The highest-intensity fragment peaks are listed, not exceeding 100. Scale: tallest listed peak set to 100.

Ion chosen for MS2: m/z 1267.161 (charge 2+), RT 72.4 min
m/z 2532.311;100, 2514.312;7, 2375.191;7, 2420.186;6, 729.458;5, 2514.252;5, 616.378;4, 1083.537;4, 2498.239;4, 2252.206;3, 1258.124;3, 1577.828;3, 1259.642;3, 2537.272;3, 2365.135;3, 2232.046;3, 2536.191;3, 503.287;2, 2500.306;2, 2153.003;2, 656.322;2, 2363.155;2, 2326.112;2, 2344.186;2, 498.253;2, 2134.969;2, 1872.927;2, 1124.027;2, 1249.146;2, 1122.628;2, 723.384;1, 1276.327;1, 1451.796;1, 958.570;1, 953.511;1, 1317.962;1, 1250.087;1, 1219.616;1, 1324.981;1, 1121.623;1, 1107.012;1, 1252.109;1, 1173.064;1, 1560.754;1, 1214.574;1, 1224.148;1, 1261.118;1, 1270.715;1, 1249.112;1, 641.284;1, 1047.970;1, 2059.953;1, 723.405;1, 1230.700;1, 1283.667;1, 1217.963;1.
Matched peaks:
729.458: y6
616.378: y5
1083.537: b10
503.287: y4
656.322: b7
498.253: b5
1122.628: y9+i
958.570: y8
1121.623: y9
1283.667: b12
Putative IDs:
* SPEIAASLWQSLEYTQILQTVR: 90%
Theoretical neutral mass: 2532.3224 Da
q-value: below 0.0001
From protein: Nuclear pore complex protein Nup205 (NUP205, Q92621)
Organism: Homo sapiens
Measured neutral mass: 2532.307 Da
Order not shown by the fragments: S1-A5, A6-S7, L8-Q10, S11-L12, T15-Q16, Q19-R22

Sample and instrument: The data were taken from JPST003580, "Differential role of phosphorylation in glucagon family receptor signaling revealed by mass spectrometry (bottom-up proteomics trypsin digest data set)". Sample origin: Homo sapiens. Sample conditions: strain: FreeStyle 293-F; material: cells; treatment: glucagon (1-29); dose: 1 µM; time: 10 min. Proteolysis: trypsin.